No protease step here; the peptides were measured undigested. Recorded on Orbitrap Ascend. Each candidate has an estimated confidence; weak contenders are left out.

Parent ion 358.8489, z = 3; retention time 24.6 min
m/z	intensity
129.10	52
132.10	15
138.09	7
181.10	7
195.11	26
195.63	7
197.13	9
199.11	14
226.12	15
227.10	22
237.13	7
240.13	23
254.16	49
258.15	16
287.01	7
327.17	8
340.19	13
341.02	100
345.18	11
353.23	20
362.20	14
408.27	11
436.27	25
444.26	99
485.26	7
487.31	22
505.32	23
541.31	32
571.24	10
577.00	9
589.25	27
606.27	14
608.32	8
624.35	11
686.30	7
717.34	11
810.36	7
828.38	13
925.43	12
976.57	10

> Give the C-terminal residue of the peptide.
That is leucine or isoleucine (L/I).

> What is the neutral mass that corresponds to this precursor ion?
M = (m/z − 1.00728) × 3 = 1073.525 Da.

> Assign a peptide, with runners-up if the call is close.
KESEDKPEI (99%)

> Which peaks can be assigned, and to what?
589.25 -> b5 | 240.13 -> b2-H2O | 258.15 -> b2 | 132.10 -> y1 | 340.19 -> y3-H2O | 925.43 -> b8-H2O | 345.18 -> b3 | 717.34 -> b6 | 571.24 -> b5-H2O | 327.17 -> b3-H2O

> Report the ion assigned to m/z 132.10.
m/z 132.10 = y1; the last residue (I), charge 1+.

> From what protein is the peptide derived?
Heat shock protein HSP 90-alpha (HSP90AA1, P07900), residues 250 to 258.

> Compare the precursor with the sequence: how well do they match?
Error in ppm: +0.7 (calculated m/z 358.8486).